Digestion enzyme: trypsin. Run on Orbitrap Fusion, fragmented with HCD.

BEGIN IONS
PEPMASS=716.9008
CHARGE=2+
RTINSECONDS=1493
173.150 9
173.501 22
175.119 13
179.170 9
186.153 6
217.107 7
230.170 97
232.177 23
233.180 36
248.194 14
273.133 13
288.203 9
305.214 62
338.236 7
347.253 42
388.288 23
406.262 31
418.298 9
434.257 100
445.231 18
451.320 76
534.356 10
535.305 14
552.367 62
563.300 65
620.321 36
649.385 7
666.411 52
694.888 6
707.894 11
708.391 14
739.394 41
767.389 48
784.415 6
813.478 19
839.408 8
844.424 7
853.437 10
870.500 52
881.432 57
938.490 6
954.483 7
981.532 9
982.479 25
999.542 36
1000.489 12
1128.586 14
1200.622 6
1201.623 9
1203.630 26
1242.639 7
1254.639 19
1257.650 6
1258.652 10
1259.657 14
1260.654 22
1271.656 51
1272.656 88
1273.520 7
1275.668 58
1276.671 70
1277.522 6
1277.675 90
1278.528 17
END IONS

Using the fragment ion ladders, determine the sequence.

Precursor neutral mass is 1431.787 Da (m/z 716.9008, charge state 2+).

y series read C-terminus first; origin at water plus a proton (19.018):
y1 451.320: +432.302 = K(+304.21)
y2 552.367: +101.047 = T
y3 666.411: +114.044 = N
y4 813.478: +147.067 = F
y5 870.500: +57.022 = G
y6 999.542: +129.042 = E
From the end of the y ladder to the whole peptide (MH+): 433.25 = E with the terminal +304.21

From a start of one proton (1.007), the b ions read from the N-terminal end:
b1 434.257: +433.250 = E with the terminal +304.21
b2 563.300: +129.043 = E
b3 620.321: +57.021 = G
b4 767.389: +147.068 = F
b5 881.432: +114.043 = N
b6 982.479: +101.047 = T
The gap from the last b ion to the whole peptide (MH+, less water) is 432.30, which corresponds to K(+304.21)

(+304.21)-EEGFNTK(+304.21), calculated mass 1431.785 Da, is the peptide that was matched.

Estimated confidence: 0.99
Annotated peaks: whole tag 305.214, a1 406.262, b1 434.257, y1 451.320, y2-18 534.356, a2 535.305, y2 552.367, b2 563.300, b3 620.321, y3-17 649.385, y3 666.411, precursor-18(2+) 707.894, precursor-17(2+) 708.391, a4 739.394, b4 767.389, y4 813.478, a5 853.437, y5 870.500, b5 881.432, a6 954.483, y6-18 981.532, b6 982.479, y6 999.542